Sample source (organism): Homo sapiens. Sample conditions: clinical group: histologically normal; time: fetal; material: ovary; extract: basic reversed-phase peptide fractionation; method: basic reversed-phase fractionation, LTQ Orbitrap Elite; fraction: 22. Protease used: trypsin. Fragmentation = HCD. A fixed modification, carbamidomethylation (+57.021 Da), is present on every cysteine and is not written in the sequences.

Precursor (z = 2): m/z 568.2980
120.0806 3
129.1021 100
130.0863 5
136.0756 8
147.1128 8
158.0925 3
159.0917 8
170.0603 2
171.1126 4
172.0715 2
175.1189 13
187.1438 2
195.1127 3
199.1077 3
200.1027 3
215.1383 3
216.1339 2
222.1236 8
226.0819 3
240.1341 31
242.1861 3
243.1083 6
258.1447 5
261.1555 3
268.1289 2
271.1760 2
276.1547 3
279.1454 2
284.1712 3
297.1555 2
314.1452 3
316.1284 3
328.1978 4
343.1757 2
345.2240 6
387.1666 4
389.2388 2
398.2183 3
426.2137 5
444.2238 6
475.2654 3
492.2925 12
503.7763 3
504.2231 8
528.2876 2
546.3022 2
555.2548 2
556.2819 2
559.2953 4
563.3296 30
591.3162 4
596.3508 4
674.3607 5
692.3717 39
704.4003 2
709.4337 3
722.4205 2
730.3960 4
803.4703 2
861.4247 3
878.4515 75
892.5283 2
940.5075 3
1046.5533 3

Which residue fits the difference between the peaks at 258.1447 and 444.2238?
That is a gap of 186.0791, so it matches tryptophan (W) (residue mass 186.0793).

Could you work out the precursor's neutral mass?
Evaluating 2 × (m/z − 1.00728) gives 1134.581 Da.

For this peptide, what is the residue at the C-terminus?
Arginine, R.

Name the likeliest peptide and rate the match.
EKWEAFGLR
Confidence: 99%

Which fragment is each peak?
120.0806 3 imm. F
129.1021 100 ?
130.0863 5 ?
136.0756 8 ?
147.1128 8 ?
158.0925 3 y1-NH3
159.0917 8 imm. W
170.0603 2 ?
171.1126 4 int(GL)
172.0715 2 ?
175.1189 13 y1
187.1438 2 ?
195.1127 3 ?
199.1077 3 ?
200.1027 3 ?
215.1383 3 ?
216.1339 2 ?
222.1236 8 ?
226.0819 3 ?
240.1341 31 b2-H2O
242.1861 3 ?
243.1083 6 ?
258.1447 5 b2
261.1555 3 ?
268.1289 2 ?
271.1760 2 y2-NH3
276.1547 3 ?
279.1454 2 ?
284.1712 3 ?
297.1555 2 ?
314.1452 3 b5-NH3(2+)
316.1284 3 int(WE)
328.1978 4 y3-NH3
343.1757 2 ?
345.2240 6 y3
387.1666 4 int(WEA)
389.2388 2 ?
398.2183 3 ?
426.2137 5 b3-H2O
444.2238 6 b3
475.2654 3 y4-NH3
492.2925 12 y4
503.7763 3 y8(2+)
504.2231 8 ?
528.2876 2 ?
546.3022 2 y5-NH3
555.2548 2 b4-H2O
556.2819 2 ?
559.2953 4 precursor-H2O(2+)
563.3296 30 y5
591.3162 4 ?
596.3508 4 ?
674.3607 5 y6-H2O
692.3717 39 y6
704.4003 2 ?
709.4337 3 ?
722.4205 2 ?
730.3960 4 ?
803.4703 2 ?
861.4247 3 y7-NH3
878.4515 75 y7
892.5283 2 ?
940.5075 3 ?
1046.5533 3 ?

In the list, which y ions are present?
y1, y3, y4, y5, y6, y7 and y8.

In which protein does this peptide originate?
Midasin (MDN1, Q9NU22), residues 791 to 799.